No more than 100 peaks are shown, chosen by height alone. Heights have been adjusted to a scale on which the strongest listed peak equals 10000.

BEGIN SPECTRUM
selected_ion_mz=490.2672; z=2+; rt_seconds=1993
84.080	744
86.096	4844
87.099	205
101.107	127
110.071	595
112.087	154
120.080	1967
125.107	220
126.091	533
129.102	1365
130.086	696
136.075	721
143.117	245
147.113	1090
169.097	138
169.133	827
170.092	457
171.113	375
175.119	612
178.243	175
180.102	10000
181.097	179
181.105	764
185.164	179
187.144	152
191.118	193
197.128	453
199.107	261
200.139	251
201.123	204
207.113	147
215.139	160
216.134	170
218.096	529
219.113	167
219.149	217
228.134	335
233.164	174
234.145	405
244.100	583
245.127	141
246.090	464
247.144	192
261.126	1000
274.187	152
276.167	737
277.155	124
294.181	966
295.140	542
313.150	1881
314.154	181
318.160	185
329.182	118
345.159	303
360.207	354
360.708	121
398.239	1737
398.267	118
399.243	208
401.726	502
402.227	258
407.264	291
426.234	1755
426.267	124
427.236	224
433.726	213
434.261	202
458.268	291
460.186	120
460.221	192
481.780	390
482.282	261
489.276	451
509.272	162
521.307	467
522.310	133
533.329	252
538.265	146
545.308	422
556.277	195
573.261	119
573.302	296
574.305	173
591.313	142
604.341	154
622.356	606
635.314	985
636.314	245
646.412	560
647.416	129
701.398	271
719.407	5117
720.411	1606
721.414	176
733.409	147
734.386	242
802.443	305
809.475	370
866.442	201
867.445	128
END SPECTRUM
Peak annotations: 84.080: immonium K-NH3; 86.096: immonium L/I; 87.099: immonium L/I iso1; 101.107: immonium K; 120.080: immonium F; 129.102: y1-H2O; 130.086: y1-NH3; 147.113: y1; 197.128: b2-CH4SO; 261.126: b2; 277.155: y2-NH3; 294.181: y2; 295.140: internal PTN-H2O; 313.150: internal PTN; 314.154: internal PTN iso1; 329.182: internal TNI; 360.207: y6^2; 360.708: y6^2 iso1; 401.726: y7-CH4SO^2; 402.227: y7-CH4SO^2 iso1; 407.264: y3; 426.234: internal PTNI; 427.236: internal PTNI iso1; 433.726: y7^2; 458.268: parent-CH4SO^2; 460.186: internal M(+15.99)PTN; 509.272: b5-CH4SO; 521.307: y4; 522.310: y4 iso1; 573.302: internal PTNIF; 574.305: internal PTNIF iso1; 604.341: y5-H2O; 622.356: y5; 701.398: y6-H2O; 719.407: y6; 720.411: y6 iso1; 721.414: y6 iso2; 802.443: y7-CH4SO; 866.442: y7; 867.445: y7 iso1
Peptide call: IM(+15.99)PTNIFK, confident, 99%
Modified residues: oxidation on M2 | Formula: C45H74N10O12S | Calculated monoisotopic mass: 978.5208 Da | Mass error: -1.0 ppm | Share of listed intensity explained: 50% | Cleavages seen: 7 of 7 | Protein: Succinate--CoA ligase [ADP-forming] subunit alpha (sucD, A0A0H5B3L8) | Location: 137-144 | Protein's organism: Prevotella intermedia | Observed mass: 978.520 Da | Order not shown by the fragments: none

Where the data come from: In terms of species, the sample is from Prevotella intermedia ATCC 25611 = DSM 20706. Sample conditions: strain: ATCC 25611; medium: brain-heart infusion and tryptic soy broth with hemin, vitamin K and cysteine; time: 24 h growth. Cleaved with trypsin. Acquired on Orbitrap Fusion Lumos.